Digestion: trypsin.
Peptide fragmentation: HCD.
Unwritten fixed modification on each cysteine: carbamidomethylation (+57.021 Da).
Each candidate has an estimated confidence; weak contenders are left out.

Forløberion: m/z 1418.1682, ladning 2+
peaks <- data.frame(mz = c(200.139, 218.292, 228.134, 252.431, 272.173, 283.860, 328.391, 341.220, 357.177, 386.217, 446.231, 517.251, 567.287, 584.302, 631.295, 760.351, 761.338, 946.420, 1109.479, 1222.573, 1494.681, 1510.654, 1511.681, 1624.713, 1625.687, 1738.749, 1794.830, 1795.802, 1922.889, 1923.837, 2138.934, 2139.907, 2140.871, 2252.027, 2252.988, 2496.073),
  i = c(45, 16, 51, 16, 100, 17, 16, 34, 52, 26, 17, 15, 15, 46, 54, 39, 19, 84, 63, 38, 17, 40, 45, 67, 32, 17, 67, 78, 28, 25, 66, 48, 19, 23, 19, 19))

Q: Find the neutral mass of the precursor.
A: Applying (m/z − 1.00728) × 2 yields 2834.322 Da.

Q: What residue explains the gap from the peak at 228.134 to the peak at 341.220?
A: For a gap of 113.086, the match is leucine or isoleucine (L/I), with residue mass 113.084.

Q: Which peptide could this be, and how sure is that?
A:
* NIINELSEQGLNCQLYWENMNPR [99%]

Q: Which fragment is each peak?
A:
ion	m/z
y2	272.17
y7	946.42
y14	1794.83
y12	1624.71
y17	2138.93
y8	1109.48
y5	631.30
int INE	357.18
b2	228.13
b5	584.30
a2	200.14
y11	1510.65
y6	760.35
y9	1222.57
b3	341.22
y15	1922.89
y3	386.22
y18	2252.03
y4	517.25
b5-NH3	567.29

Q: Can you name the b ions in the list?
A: b2, b3 and b5.

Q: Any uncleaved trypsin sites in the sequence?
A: No missed cleavages.

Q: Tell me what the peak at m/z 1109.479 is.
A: m/z 1109.479 is due to y8, that is, the last 8 residues (YWENMNPR), charge 1+.

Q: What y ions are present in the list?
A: y2, y3, y4, y5, y6, y7, y8, y9, y11, y12, y14, y15, y17 and y18.